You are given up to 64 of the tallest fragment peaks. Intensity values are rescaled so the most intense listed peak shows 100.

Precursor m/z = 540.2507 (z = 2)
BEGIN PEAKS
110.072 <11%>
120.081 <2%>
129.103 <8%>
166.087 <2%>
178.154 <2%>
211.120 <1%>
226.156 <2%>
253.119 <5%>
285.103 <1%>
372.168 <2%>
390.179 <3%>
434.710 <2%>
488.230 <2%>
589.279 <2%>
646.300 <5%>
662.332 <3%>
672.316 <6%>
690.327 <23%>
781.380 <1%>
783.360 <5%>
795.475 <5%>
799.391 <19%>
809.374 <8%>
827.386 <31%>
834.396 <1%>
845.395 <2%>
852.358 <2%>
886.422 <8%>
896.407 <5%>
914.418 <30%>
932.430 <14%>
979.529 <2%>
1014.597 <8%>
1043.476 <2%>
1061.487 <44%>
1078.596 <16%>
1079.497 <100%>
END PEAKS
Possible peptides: {"ARMETTHSF": "near certain, 99%"}
PTMs: none | Formula: C45H70N14O15S | Monoisotopic mass: 1078.4866 Da | Precursor mass error: +0.2 ppm | Backbone bonds with an ion: 6 of 8 | Protein match: Lipoma-preferred partner (LPP, Q93052) | Residues: 21-29 | Organism: Homo sapiens
Annotated peaks:
BEGIN PEAKS
110.072 <11%> = immonium H
120.081 <2%> = immonium F
129.103 <8%> = unknown
166.087 <2%> = y1
178.154 <2%> = unknown
211.120 <1%> = b2-NH3
226.156 <2%> = unknown
253.119 <5%> = y2
285.103 <1%> = unknown
372.168 <2%> = y3-H2O
390.179 <3%> = y3
434.710 <2%> = unknown
488.230 <2%> = b4
589.279 <2%> = b5
646.300 <5%> = unknown
662.332 <3%> = a6
672.316 <6%> = b6-H2O
690.327 <23%> = b6
781.380 <1%> = unknown
783.360 <5%> = unknown
795.475 <5%> = unknown
799.391 <19%> = a7
809.374 <8%> = b7-H2O
827.386 <31%> = b7
834.396 <1%> = unknown
845.395 <2%> = unknown
852.358 <2%> = y7
886.422 <8%> = a8
896.407 <5%> = b8-H2O
914.418 <30%> = b8
932.430 <14%> = unknown
979.529 <2%> = unknown
1014.597 <8%> = unknown
1043.476 <2%> = unknown
1061.487 <44%> = unknown
1078.596 <16%> = unknown
1079.497 <100%> = precursor
END PEAKS

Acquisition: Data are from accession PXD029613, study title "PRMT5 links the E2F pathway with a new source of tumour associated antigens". Derived from Homo sapiens. Note that the peptides were measured with no protease digestion. These spectra were measured on Orbitrap Fusion Lumos.